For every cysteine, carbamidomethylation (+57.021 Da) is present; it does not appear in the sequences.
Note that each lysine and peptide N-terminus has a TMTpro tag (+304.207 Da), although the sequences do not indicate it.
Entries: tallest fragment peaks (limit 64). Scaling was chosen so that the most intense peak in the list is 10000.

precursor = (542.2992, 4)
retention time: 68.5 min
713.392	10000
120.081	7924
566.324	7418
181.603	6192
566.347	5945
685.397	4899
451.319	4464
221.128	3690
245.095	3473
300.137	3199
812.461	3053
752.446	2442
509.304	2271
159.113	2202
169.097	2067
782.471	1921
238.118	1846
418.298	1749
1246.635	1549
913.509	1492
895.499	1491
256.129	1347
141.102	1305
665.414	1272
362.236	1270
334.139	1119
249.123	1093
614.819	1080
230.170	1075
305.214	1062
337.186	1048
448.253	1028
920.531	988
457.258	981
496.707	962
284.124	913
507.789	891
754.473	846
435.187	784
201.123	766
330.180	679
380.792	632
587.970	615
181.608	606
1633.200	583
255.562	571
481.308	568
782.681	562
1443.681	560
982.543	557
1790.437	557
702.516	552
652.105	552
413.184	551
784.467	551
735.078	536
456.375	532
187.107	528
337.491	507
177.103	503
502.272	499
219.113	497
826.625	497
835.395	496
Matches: {"GFGFVTFADPASVDK": "very high, 99%"}
Error: +1.1 ppm | Species: Mus musculus
Peaks accounted for: y1 +K 451.319; y2 +D 566.347; y3 +V 665.414; y4 +S 752.446; y6 +PA 920.531; b1 +G 362.236; b2 +F 509.304; b3 +G 566.324; b4 +F 713.392; b5 +V 812.461; b6 +T 913.509; b9 +FAD 1246.635; b6-18 895.499; a2 481.308; a4 685.397; a5 784.467; internal-PA-28 141.102; internal-SV-28 159.113; internal-PA 169.097; internal-SV 187.107; internal-VT 201.123; internal-FA 219.113; internal-TF-28 221.128; internal-PAS-18 238.118; internal-TF 249.123; internal-PAS 256.129; internal-ADP 284.124; internal-FAD 334.139; internal-TFAD 435.187; immonium F 120.081; tag ion 305.214

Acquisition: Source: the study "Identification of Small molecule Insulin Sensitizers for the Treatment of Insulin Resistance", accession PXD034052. The sample was obtained from Mus musculus. Experimental condition: multiplex: pooled TMTpro-16plex channels of mixed experimental conditions. The proteins underwent trypsin digestion. Setup: Orbitrap Eclipse, HCD.